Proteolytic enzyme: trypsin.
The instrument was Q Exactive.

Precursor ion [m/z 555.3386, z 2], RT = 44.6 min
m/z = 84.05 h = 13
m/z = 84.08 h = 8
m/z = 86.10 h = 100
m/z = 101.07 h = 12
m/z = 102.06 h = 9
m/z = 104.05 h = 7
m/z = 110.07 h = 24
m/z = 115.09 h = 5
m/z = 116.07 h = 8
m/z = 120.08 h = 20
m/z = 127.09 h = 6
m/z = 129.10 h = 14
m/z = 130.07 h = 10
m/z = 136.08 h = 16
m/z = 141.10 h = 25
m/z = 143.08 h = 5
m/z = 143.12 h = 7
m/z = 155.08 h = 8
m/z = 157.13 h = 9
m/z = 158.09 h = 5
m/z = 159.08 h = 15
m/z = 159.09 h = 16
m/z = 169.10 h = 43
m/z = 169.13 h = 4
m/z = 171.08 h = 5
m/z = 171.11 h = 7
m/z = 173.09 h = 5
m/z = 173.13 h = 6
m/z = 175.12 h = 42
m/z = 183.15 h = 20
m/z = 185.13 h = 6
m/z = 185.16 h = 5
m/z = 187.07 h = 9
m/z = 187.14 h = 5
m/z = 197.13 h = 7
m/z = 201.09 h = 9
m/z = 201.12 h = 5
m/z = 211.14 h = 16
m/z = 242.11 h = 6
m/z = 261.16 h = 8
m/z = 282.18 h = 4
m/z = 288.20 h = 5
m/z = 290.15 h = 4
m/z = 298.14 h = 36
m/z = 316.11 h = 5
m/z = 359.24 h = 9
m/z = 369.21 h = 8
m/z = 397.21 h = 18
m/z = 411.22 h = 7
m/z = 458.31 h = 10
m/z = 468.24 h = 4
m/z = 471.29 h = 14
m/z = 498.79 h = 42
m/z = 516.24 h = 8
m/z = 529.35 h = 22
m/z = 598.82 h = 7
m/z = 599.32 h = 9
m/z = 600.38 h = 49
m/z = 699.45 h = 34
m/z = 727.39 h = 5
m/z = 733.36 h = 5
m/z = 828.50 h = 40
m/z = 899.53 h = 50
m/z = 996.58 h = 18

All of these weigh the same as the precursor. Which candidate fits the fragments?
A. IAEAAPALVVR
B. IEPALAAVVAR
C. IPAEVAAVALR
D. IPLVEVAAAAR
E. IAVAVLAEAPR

Option C.

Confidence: 99%
Marked peaks: 84.05 imm E-H2O, 86.10 imm L/I, 102.06 imm E, 115.09 int(AA-CO), 141.10 int(PA-CO), 143.08 int(AA), 143.12 int(VA-CO), 157.13 int(AL-CO), 158.09 y_1-NH3, 169.10 int(PA), 171.11 int(VA), 173.09 int(AE-CO), 175.12 y_1, 183.15 a_2, 185.13 int(AL), 201.09 int(AE), 211.14 b_2, 282.18 b_3, 288.20 y_2, 298.14 int(PAE), 359.24 y_3, 397.21 int(PAEV), 411.22 b_4, 458.31 y_4, 468.24 int(PAEVA), 498.79 y_10++, 529.35 y_5, 600.38 y_6, 699.45 y_7, 828.50 y_8, 899.53 y_9, 996.58 y_10